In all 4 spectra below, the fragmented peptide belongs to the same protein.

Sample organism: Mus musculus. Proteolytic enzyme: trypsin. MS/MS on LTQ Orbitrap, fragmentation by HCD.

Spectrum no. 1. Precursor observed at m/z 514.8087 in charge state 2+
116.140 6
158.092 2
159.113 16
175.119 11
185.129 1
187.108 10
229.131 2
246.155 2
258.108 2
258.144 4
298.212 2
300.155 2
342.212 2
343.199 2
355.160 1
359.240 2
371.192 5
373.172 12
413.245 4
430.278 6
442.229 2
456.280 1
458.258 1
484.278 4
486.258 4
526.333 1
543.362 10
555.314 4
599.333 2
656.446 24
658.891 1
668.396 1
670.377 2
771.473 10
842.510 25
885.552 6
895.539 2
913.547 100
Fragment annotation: y1 at 175.119; y2 at 246.155; y3 at 359.240; y4 at 430.278; y5 at 543.362; y6 at 656.446; y7 at 771.473; y8 at 842.510; y9 at 913.547; b2 at 187.108; b3 at 258.144; b4 at 373.172; b5 at 486.258; b7 at 670.377; y1-NH3 at 158.092; y2-NH3 at 229.131; y3-NH3 at 342.212; y5-NH3 at 526.333; y9-H2O at 895.539; b4-H2O at 355.160; a2 at 159.113; a5 at 458.258; internal IA at 185.129; internal AAD at 258.108; internal IIA at 298.212; internal ADI at 300.155; internal AADI at 371.192
Matches: {"[+28.0313]-SAADIIALAR": "fairly high"}

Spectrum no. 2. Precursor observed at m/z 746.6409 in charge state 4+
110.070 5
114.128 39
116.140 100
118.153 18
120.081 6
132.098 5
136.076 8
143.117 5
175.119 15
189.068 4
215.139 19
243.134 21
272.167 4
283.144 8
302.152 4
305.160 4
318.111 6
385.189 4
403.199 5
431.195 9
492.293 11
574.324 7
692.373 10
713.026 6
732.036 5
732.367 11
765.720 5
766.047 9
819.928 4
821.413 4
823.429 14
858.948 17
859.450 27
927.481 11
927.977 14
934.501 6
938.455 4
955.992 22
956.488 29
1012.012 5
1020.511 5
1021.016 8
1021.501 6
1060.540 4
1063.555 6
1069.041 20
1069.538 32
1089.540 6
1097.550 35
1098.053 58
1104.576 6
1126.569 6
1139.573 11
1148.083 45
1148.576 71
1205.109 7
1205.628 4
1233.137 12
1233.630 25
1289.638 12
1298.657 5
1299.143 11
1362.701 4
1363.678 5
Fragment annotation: y1 at 175.119; y4 at 492.293; y6 at 692.373; y7 at 821.413; y8 at 934.501; y9 at 1063.555; y11 at 1289.638; y14 2+ at 823.429; y15 2+ at 858.948; y16 2+ at 927.481; y17 2+ at 955.992; y18 2+ at 1020.511; y19 2+ at 1069.041; y19 3+ at 713.026; y20 2+ at 1097.550; y20 3+ at 732.036; y21 2+ at 1148.083; y21 3+ at 765.720; y23 2+ at 1233.137; y24 2+ at 1298.657; y2-NH3 at 305.160; y18-NH3 2+ at 1012.012; y21-NH3 2+ at 1139.573; a1 at 118.153; internal MGI at 302.152; internal EMG at 318.111; internal MGIT at 403.199; internal LEMG at 431.195; imm. H at 110.070; imm. F at 120.081; y20 3+ isotope at 732.367; y15 2+ isotope at 859.450; y16 2+ isotope at 927.977; y17 2+ isotope at 956.488; y18 2+ isotope at 1021.016; y19 2+ isotope at 1069.538; y20 2+ isotope at 1098.053; y21 2+ isotope at 1148.576; y23 2+ isotope at 1233.630
Matches: {"[+32.0564]-ILEMGITGPEGHALSRPEELEAEAVFR": "fairly high"}

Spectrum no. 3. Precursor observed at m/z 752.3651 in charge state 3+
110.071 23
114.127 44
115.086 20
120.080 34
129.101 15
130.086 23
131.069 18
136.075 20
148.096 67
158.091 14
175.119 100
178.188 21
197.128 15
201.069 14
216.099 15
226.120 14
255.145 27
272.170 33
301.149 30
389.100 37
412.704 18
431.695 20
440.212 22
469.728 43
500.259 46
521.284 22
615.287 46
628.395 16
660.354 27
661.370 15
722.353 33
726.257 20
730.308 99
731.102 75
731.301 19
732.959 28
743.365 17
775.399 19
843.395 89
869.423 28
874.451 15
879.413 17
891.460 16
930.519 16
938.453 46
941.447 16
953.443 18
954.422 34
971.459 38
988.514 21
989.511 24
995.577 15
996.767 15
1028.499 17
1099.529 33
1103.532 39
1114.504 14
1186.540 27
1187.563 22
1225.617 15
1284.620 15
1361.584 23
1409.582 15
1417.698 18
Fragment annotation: y1 at 175.119; y2 at 272.170; y4 at 500.259; y5 at 615.287; y6 at 730.308; y7 at 843.395; y8 at 971.459; y10 at 1099.529; y11 at 1186.540; b4 at 521.284; b6 at 722.353; b7 at 869.423; b12 at 1284.620; y1-NH3 at 158.091; y2-NH3 at 255.145; y8-H2O at 953.443; y8-NH3 at 954.422; b8-H2O at 938.453; b8-H2O 2+ at 469.728; a1 at 115.086; internal QS at 216.099; imm. H at 110.071; imm. F at 120.080
Matches: {"[+28.0313]-NLHQSNFSLSGAQIDDNNPR": "fairly high"}

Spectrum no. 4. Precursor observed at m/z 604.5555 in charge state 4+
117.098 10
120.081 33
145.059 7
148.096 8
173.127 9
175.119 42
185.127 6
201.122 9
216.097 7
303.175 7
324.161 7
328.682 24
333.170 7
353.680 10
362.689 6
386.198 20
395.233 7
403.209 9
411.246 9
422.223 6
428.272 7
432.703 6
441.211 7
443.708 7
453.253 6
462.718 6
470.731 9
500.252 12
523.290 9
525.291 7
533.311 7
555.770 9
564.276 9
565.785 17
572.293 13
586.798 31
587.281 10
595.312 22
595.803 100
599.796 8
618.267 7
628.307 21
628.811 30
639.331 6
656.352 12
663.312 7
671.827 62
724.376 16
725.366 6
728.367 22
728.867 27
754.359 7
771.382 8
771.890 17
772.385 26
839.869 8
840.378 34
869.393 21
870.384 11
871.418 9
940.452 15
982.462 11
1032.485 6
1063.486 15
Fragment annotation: y1 at 175.119; y3 at 428.272; y5 at 656.352; y5 2+ at 328.682; y6 at 771.382; y6 2+ at 386.198; y7 2+ at 443.708; y8 2+ at 500.252; y9 2+ at 564.276; y10 2+ at 599.796; y11 2+ at 628.307; y12 2+ at 671.827; y13 2+ at 728.367; y14 2+ at 771.890; y3-NH3 at 411.246; y4-NH3 at 525.291; y5-NH3 at 639.331; y6-NH3 at 754.359; y7-NH3 at 869.393; y8-NH3 at 982.462; y9-NH3 2+ at 555.770; y12-NH3 2+ at 663.312; b5-NH3 at 595.312; b10-NH3 2+ at 572.293; b16-H2O 2+ at 871.418; internal SG at 145.059; internal SL-CO at 173.127; internal SL at 201.122; internal QS at 216.097; imm. F at 120.081; y11 2+ isotope at 628.811; y13 2+ isotope at 728.867; y14 2+ isotope at 772.385
Matches: {"[+32.0564]-NLHQSNFSLSGAQIDDNNPRR": "fairly high"}

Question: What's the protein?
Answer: Dihydropyrimidinase-related protein 1 (Crmp1, P97427).

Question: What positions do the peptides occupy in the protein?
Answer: ILEMGITGPEGHALSRPEELEAEAVFR (212-238), SAADIIALAR (259-268), NLHQSNFSLSGAQIDDNNPR (533-552), NLHQSNFSLSGAQIDDNNPRR (533-553).

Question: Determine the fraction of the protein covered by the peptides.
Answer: 10% of the protein: 58 of 572 residues.